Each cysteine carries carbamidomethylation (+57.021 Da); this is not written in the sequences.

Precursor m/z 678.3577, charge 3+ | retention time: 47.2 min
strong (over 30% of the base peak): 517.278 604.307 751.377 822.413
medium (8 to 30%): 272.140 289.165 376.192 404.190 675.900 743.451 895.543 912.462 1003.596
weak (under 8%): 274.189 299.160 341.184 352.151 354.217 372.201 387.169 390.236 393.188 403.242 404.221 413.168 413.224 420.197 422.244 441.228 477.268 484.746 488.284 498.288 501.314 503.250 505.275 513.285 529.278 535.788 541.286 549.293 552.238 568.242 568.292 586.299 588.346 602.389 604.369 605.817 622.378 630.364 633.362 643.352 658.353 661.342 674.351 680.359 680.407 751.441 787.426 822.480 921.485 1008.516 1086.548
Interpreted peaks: 272.140 y2-17, 289.165 y2, 376.192 y6(2+), 404.190 y3, 441.228 b4, 517.278 y4, 586.299 y5-18, 604.307 y5, 680.359 b6-18, 751.377 y6, 822.413 y7, 912.462 b8, 921.485 y8, 1008.516 y9
Ranked matches:
- FVGHEKDVLSVAFSIDNR (0.99)
Modified residues: none; Error: +6.6 ppm; Bond coverage: 10 of 17; Organism: Hordeum vulgare; Residues the ladder does not order: F1-H4, E5-V8, N17-R18

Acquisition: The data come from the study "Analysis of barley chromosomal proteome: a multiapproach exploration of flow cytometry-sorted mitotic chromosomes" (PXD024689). The sample material stems from Hordeum vulgare. Sample details: strain: Morex. The proteins had been digested by trypsin. Mass spectrometer: maXis.